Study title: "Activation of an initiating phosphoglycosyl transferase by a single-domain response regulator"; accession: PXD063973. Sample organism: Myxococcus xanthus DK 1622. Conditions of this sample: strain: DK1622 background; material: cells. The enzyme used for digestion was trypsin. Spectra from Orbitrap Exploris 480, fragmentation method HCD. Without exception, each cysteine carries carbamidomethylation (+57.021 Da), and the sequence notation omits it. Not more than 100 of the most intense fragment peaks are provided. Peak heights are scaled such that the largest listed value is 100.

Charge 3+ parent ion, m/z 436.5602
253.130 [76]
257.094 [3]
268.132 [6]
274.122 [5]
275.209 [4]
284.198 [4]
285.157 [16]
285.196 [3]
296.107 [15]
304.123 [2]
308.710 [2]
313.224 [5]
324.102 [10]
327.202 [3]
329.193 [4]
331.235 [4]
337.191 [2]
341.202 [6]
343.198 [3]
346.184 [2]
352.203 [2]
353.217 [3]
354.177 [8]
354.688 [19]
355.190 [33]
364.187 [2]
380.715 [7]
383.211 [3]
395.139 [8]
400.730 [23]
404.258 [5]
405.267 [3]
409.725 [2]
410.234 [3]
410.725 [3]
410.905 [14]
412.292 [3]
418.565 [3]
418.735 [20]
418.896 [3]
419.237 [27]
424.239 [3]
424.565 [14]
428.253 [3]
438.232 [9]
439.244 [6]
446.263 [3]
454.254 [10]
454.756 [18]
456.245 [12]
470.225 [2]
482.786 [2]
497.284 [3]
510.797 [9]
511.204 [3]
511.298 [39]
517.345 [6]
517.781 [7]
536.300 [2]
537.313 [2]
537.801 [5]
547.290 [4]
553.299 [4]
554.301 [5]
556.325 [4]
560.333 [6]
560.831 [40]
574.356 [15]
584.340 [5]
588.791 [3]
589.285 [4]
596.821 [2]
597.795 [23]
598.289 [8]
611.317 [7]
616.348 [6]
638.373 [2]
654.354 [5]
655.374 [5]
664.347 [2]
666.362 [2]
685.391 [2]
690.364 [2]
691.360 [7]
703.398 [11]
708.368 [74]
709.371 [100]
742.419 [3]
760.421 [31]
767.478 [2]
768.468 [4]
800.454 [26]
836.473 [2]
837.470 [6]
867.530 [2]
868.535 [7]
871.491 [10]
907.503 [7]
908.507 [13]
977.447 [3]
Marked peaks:
| m/z | ion |
|---|---|
| 331.235 | y3 |
| 446.263 | y4 |
| 574.356 | y5 |
| 703.398 | y6 |
| 352.203 | y6++ |
| 800.454 | y7 |
| 400.730 | y7++ |
| 871.491 | y8 |
| 517.781 | y9++ |
| 597.795 | y10++ |
| 274.122 | b2 |
| 977.447 | b8 |
| 313.224 | y3-H2O |
| 428.253 | y4-H2O |
| 685.391 | y6-H2O |
| 343.198 | y6-H2O++ |
| 588.791 | y10-H2O++ |
| 589.285 | y10-NH3++ |
Leading candidate: LCYAPEKDIAK
P(correct): 90%
Elemental formula: C58H94N14O18S
Error: -0.3 ppm
Matched intensity: 15%
Cleavages seen: 8 of 10
Observed mass: 1306.659 Da
Specificity: one end was not made by the enzyme
Order not fixed by the main ion series: I9-K11